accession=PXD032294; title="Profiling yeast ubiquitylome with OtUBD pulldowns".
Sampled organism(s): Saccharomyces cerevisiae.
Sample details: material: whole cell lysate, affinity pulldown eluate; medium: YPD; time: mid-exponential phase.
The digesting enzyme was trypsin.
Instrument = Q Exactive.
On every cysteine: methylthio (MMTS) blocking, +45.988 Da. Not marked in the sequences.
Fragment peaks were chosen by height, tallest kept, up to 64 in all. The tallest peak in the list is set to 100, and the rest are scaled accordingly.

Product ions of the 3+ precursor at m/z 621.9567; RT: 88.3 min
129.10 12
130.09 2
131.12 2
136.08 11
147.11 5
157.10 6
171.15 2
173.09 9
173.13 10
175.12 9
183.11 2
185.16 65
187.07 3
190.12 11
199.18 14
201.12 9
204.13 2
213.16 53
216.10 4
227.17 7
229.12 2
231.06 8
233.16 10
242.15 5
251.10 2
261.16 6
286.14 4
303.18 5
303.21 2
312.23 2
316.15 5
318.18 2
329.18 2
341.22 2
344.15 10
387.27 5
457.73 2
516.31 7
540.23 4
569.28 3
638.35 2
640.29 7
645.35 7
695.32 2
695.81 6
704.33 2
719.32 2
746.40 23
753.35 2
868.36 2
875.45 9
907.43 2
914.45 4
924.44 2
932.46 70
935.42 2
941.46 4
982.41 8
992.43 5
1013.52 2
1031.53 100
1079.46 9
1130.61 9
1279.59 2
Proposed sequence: N[+0.9840]DILQSLSGGGHDNHGNK (90%)
Error: -1.3 ppm; Bonds covered: 11 of 17; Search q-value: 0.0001; Observed mass: 1862.848 Da; Residues whose order the peaks leave open: N1-D2, S6-L7, G10-D13, N14-H15
Peak identities: 129.10 y1-H2O; 344.15 b3; 1079.46 y11; 231.06 b2; 640.29 y13^2+; 261.16 y2; 695.81 y14-NH3^2+; 147.11 y1; 316.15 a3; 992.43 y10; 540.23 y11^2+; 569.28 y5; 704.33 y14^2+; 318.18 y3; 130.09 y1-NH3; 935.42 y9; 695.32 y14-H2O^2+; 1279.59 y13